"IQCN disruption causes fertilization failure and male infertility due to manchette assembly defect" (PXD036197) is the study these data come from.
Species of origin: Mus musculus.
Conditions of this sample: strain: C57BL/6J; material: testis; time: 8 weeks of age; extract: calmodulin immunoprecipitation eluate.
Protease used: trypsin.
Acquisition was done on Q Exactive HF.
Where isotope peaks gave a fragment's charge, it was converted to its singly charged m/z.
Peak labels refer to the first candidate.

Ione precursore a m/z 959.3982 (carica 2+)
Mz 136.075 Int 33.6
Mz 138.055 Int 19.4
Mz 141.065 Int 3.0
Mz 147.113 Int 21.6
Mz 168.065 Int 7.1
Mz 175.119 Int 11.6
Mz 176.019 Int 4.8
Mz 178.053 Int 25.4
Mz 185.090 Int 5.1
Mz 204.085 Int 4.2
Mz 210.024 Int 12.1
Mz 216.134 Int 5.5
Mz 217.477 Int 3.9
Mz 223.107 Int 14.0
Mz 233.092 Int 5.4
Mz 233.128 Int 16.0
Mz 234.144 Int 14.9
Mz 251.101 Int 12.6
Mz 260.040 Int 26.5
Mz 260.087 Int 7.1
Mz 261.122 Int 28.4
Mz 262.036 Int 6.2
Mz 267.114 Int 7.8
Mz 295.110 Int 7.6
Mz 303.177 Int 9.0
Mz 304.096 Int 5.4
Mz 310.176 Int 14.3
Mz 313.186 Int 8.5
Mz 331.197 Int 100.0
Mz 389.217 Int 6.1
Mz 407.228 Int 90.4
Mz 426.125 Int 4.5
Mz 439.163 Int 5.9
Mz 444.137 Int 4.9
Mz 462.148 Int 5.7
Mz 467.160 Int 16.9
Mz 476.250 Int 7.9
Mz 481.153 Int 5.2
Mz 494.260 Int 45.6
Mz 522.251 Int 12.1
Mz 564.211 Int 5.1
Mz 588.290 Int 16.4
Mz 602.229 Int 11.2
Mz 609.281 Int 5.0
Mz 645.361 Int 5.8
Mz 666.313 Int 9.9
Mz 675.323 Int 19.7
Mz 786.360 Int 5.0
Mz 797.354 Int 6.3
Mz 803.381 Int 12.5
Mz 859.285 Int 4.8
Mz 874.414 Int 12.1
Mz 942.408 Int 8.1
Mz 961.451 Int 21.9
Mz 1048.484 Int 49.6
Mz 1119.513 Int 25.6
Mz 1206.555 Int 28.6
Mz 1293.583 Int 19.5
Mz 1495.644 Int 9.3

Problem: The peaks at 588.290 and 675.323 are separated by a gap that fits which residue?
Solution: Gap 87.033: serine (S), residue mass 87.032.

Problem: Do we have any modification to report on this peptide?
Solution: No, nothing to report.

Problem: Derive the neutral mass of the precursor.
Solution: Neutral mass: 1916.782 Da; formula: (m/z − 1.00728) × 2.

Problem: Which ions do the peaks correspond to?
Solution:
175.119: y1
303.177: y3
588.290: y6
675.323: y7
803.381: y8
874.414: y9
961.451: y10
1048.484: y11
1119.513: y12
1206.555: y13
1293.583: y14
1495.644: y16
251.101: b2
786.360: y8-NH3
233.092: b2-H2O
223.107: a2
260.087: SGD internal
136.075: imm Y

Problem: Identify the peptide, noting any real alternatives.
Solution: YSGDSDSSASSAQSGPMGAR
Reliability: confident

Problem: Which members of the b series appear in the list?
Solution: b2.